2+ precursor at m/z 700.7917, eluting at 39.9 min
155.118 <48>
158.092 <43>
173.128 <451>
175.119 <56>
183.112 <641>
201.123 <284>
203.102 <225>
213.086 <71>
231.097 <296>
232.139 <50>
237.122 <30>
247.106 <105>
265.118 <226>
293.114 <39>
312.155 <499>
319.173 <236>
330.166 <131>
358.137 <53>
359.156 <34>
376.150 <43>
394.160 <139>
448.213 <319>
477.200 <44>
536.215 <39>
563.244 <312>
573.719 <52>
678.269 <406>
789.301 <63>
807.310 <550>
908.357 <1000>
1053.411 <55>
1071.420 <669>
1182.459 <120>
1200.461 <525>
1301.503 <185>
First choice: VTEYTEDDESGR
Reliability: 0.99
PTMs: none
Error: -3.6 ppm
Protein match: Extradiol ring-cleavage dioxygenase family protein (SPO3688, Q5LM76)
Location: 173-184
Organism: Ruegeria pomeroyi
Stretches of unproven order: none
Fragment assignments: 908.357 y8; 1071.420 y9; 183.112 b2-H2O; 807.310 y7; 1200.461 y10; 312.155 b3-H2O; 173.128 a2; 678.269 y6; 448.213 y4; 563.244 y5; 231.097 internal-TE; 201.123 b2; 319.173 y3; 265.118 internal-YT; 203.102 internal-TE-CO; 1301.503 y11; 394.160 internal-TEY; 330.166 b3; 1182.459 y10-H2O; 247.106 internal-YT-H2O; 213.086 internal-TE-H2O; 789.301 y7-H2O; 175.119 y1; 1053.411 y9-H2O; 232.139 y2; 158.092 y1-NH3; 376.150 internal-TEY-H2O; 536.215 y9 2+; 293.114 internal-EY; 237.122 internal-YT-CO

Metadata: The study covers Alteromonas macleodii and Ruegeria pomeroyi DSS-3. Sample details: strain: DSS-3; material: cells; medium: acetate. enzyme=trypsin. MS used: Orbitrap Fusion.